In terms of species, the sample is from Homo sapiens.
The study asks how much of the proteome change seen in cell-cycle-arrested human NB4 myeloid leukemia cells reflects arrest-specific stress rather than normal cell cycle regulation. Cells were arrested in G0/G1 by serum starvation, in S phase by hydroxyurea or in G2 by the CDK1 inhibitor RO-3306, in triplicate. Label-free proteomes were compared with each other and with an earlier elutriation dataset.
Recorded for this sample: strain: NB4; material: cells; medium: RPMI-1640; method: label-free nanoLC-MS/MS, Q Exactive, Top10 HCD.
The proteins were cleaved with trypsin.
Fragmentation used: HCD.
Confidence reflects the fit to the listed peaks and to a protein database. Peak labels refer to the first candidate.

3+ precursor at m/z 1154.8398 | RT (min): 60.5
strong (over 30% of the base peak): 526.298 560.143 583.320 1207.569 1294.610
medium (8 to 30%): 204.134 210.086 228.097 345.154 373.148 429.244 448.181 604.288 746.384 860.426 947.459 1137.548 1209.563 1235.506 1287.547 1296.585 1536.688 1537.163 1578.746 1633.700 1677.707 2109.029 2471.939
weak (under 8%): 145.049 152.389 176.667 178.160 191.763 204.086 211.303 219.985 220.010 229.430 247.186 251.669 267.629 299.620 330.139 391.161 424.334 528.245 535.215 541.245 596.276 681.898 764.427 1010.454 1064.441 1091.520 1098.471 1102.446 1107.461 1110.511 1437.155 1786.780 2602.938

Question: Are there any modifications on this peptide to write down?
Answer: Yes, namely carbamylation on the N-terminus.

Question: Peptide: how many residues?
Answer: The peptide is 31 residues long.

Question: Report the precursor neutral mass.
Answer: 3461.498 Da [(m/z − 1.00728) × 3].

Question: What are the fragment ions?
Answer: y2 (204.134), y4 (429.244), y5 (526.298), y6 (583.320), y7 (746.384), y8 (860.426), y9 (947.459), y10 (1110.511), y11 (1207.569), y11 2+ (604.288), y12 (1294.610), y14 (1536.688), y16 (1786.780), b2 (228.097), b3 (391.161), b4 (448.181), b5 (535.215), b10 (1107.461), b11 (1235.506), b2-H2O (210.086), b3-H2O (373.148), internal-NQS (330.139)

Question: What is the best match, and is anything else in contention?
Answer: (carb)-PSYGSGYQSHQGQQQSYNQSPYSNYGPPQGK, confident, 99%